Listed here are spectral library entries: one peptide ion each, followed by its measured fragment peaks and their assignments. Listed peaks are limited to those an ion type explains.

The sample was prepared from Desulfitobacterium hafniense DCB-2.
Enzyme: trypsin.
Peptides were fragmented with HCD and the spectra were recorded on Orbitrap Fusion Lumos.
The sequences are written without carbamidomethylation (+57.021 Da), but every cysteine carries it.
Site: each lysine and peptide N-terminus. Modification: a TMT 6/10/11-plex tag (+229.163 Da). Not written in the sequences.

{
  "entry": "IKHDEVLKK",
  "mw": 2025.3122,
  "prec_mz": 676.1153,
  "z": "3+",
  "mzs": [230.171, 315.262, 343.257, 376.278, 423.815, 473.350, 476.806, 537.872, 541.327, 590.863, 595.386, 663.915, 700.517, 733.537, 826.033, 842.544, 846.624, 945.691, 952.603, 1074.737, 1081.647, 1180.715, 1189.764, 1190.763, 1326.819],
  "intensities": [1.000, 0.104, 0.109, 0.256, 0.058, 0.093, 0.324, 0.195, 0.097, 0.075, 0.058, 0.073, 0.165, 0.107, 0.111, 0.132, 0.107, 0.084, 0.389, 0.146, 0.095, 0.100, 0.075, 0.076, 0.125],
  "ion": ["cleaved tag", "a1", "b1", "y1", "y3(2+)", "y4(2+)", "b4(2+)", "y5(2+)", "b5(2+)", "b6(2+)", "y6(2+)", "y7(2+)", "b2", "y2", "b8(2+)", "y8(2+)", "y3", "y4", "b4", "y5", "b5", "b6", "y6", "y6+i", "y7"]
}
Chance of being right: 99%

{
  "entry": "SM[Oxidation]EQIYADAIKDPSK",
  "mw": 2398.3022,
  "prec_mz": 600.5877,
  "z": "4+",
  "mzs": [102.056, 136.077, 207.114, 230.172, 235.110, 240.100, 258.111, 280.686, 317.205, 350.138, 376.279, 400.243, 463.312, 464.242, 473.296, 516.831, 529.287, 560.366, 565.291, 573.374, 586.382, 593.285, 608.893, 657.346, 657.419, 666.406, 675.393, 693.350, 701.925, 721.345, 770.431, 783.458, 806.435, 817.404, 834.430, 840.000],
  "intensities": [0.049, 0.622, 0.081, 0.353, 0.050, 0.057, 0.051, 0.049, 0.102, 0.100, 0.147, 0.058, 0.131, 0.342, 0.154, 0.238, 0.137, 1.000, 0.063, 0.161, 0.082, 0.329, 0.342, 0.291, 0.161, 0.311, 0.139, 0.128, 0.398, 0.806, 0.125, 0.366, 0.103, 0.040, 0.435, 0.060],
  "ion": ["imm. E", "imm. Y", "YA-28 internal", "cleaved tag", "YA internal", "EQ-18 internal", "EQ internal", "y3(2+)", "b1", "YAD internal", "y1", "b2-64", "y2", "b2", "KD internal", "y5(2+)", "b3-64", "y3", "a3", "y6(2+)", "IKD internal", "b3", "y7(2+)", "b4-64", "DAIK internal", "y8(2+)", "y4", "a4", "y9(2+)", "b4", "b5-64", "y10(2+)", "a5", "b5-17", "b5", "y11(2+)"]
}
Chance of being right: 99%

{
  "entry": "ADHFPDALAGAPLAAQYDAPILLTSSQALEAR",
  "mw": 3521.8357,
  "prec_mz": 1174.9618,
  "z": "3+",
  "mzs": [120.082, 175.120, 183.151, 200.104, 211.146, 213.089, 230.172, 246.158, 282.183, 284.126, 324.231, 350.687, 353.221, 375.201, 397.211, 416.238, 456.728, 481.281, 488.287, 492.247, 525.303, 548.789, 553.298, 559.324, 584.309, 612.819, 648.338, 672.372, 700.367, 753.406, 774.416, 861.448, 912.448, 955.489, 962.496, 983.486, 1068.575, 1069.578, 1075.581, 1096.570, 1167.608, 1188.666, 1224.630, 1267.672, 1295.667, 1398.803, 1399.806, 1469.841, 1584.870, 1747.934],
  "intensities": [0.095, 0.160, 0.594, 0.104, 0.558, 0.111, 0.154, 0.367, 0.460, 0.350, 0.167, 0.137, 0.142, 0.065, 0.093, 0.550, 0.486, 0.111, 0.065, 0.890, 0.145, 0.282, 0.854, 0.066, 0.210, 0.500, 0.269, 0.314, 1.000, 0.074, 0.082, 0.173, 0.370, 0.070, 0.356, 0.293, 0.070, 0.073, 0.316, 0.262, 0.190, 0.204, 0.308, 0.146, 0.383, 0.632, 0.657, 0.309, 0.171, 0.079],
  "ion": ["imm. F", "y1", "PL-28 internal", "AQ internal", "PL internal", "PD internal", "cleaved tag", "y2", "APL internal", "PDA internal", "PIL internal", "b4(2+)", "APLA internal", "y3", "PDAL internal", "b2", "b6(2+)", "PLAAQ internal", "y4", "b7(2+)", "a3", "b8(2+)", "b3", "y5", "b9(2+)", "b10(2+)", "b11(2+)", "a4", "b4", "b13(2+)", "y7", "y8", "b6", "a7", "y9", "b7", "a8", "a8+i", "y10", "b8", "b9", "y11", "b10", "a11", "b11", "y13", "y13+i", "y14", "y15", "y16"]
}
Chance of being right: 99%

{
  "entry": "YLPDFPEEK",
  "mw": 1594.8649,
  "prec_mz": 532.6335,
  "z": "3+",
  "mzs": [120.082, 199.109, 213.089, 227.105, 230.172, 356.148, 357.209, 365.242, 366.214, 376.280, 393.237, 478.327, 487.313, 505.323, 506.323, 616.356, 634.367, 713.407, 718.403, 731.420, 837.478, 865.473],
  "intensities": [0.430, 0.156, 0.051, 0.120, 0.231, 0.020, 0.041, 0.085, 0.164, 0.245, 0.358, 0.083, 0.055, 0.449, 0.606, 0.127, 0.506, 0.015, 1.000, 0.304, 0.102, 0.109],
  "ion": ["imm. F", "PE-28 internal", "PD internal", "PE internal", "cleaved tag", "PEE internal", "y4-18(2+)", "a1", "y4(2+)", "y1", "b1", "a2", "y2-18", "y2", "b2", "y3-18", "y3", "y4-18", "b4", "y4", "a5", "b5"]
}
Chance of being right: 99%